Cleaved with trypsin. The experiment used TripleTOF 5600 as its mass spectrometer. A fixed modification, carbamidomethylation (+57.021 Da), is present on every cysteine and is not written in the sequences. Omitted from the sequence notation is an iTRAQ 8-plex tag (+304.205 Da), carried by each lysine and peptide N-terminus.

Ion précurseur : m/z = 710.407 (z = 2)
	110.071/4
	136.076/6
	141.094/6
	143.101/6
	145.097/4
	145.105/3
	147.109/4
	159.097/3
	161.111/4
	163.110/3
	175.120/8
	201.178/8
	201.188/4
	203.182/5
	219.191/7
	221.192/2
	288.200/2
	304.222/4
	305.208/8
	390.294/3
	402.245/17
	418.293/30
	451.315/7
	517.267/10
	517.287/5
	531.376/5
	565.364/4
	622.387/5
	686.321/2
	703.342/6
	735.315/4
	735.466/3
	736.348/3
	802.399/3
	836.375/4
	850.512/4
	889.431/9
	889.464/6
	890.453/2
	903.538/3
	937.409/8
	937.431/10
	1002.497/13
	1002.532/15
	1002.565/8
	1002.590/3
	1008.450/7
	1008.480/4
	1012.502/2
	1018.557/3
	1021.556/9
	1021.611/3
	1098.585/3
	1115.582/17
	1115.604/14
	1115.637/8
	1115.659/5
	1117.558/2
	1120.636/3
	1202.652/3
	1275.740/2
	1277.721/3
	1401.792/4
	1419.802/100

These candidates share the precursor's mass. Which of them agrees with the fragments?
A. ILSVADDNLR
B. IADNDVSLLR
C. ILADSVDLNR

A.

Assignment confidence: 0.99
Assigned peaks:
175.120 → y1
288.200 → y2
402.245 → y3
517.267 → y4
703.342 → y6
802.399 → y7
889.431 → y8
1002.532 → y9
418.293 → b1
531.376 → b2
903.538 → b6
1018.557 → b7
1115.582 → b8-NH3
390.294 → a1
1419.802 → p
305.208 → cleaved tag